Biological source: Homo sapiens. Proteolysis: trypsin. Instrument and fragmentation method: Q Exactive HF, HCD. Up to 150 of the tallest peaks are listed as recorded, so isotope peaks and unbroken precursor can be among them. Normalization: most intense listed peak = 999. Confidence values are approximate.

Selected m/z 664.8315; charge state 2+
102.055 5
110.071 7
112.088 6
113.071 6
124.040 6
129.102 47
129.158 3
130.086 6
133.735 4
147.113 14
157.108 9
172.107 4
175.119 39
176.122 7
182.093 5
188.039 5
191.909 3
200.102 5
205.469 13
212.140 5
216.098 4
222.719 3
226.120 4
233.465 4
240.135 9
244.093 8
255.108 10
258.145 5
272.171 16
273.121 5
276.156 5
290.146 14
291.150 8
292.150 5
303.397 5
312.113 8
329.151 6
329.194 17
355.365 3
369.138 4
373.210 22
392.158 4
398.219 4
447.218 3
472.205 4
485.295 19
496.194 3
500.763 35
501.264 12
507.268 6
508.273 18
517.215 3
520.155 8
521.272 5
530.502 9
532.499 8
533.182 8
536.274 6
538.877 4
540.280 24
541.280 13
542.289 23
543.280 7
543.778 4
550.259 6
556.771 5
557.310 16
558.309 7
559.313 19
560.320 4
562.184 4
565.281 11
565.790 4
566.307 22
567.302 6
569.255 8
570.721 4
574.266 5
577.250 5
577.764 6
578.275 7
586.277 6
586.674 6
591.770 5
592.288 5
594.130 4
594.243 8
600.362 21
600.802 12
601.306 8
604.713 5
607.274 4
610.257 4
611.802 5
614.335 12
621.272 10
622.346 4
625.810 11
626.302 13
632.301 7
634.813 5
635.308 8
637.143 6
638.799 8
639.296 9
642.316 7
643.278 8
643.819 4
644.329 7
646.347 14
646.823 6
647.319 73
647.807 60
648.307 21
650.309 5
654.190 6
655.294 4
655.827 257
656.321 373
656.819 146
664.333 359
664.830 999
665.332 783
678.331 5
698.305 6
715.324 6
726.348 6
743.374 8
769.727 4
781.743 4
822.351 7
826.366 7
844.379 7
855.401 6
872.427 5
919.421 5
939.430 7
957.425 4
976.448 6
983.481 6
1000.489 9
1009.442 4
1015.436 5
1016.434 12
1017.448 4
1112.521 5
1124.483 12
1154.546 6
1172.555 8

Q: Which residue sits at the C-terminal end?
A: R (arginine).

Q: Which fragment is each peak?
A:
- y1 +R, 175.119
- y2 +P, 272.171
- y3 +G, 329.194
- y4 +R, 485.295
- y5 +E, 614.335
- y6 +E, 743.374
- y7 +E, 872.427
- y8++ +K, 500.763
- y9++ +E, 565.281
- y10++ +A, 600.802
- b2 +QA, 200.102
- b3 +E, 329.151
- b5 +KE, 586.277
- b6 +E, 715.324
- b7 +E, 844.379
- b8 +R, 1000.489
- b10 +GP, 1154.546
- y1-H2O, 157.108
- y6-NH3, 726.348
- y7-NH3, 855.401
- y8-NH3, 983.481
- y9-NH3, 1112.521
- y9-NH3++, 556.771
- y10-NH3++, 592.288
- b2-H2O, 182.093
- b3-NH3, 312.113
- b5-NH3, 569.255
- b6-NH3, 698.305
- b7-H2O, 826.366
- a2, 172.107
- p-H2O++, 655.827
- p-NH3++, 656.321
- p++, 664.830
- internal EK-H2O, 240.135
- internal EK, 258.145
- immonium E, 102.055
- immonium R-NH3, 112.088
- y1 13C, 176.122
- y8++ 13C, 501.264
- y10++ 13C, 601.306
- p-NH3++ 13C, 656.819
- p++ 13C, 665.332

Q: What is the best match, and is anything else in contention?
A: QAEKEEERGPR
Estimated probability: 0.99

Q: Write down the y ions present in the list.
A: y1, y2, y3, y4, y5, y6, y7, y8, y9 and y10.

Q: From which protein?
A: Polyribonucleotide 5'-hydroxyl-kinase Clp1 (CLP1, Q92989), residues 106 to 116.

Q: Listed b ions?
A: b2, b3, b5, b6, b7, b8 and b10.

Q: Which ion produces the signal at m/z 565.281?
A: The peak at m/z 565.281 is y9++: the last 9 residues (EKEEERGPR), charge 2+.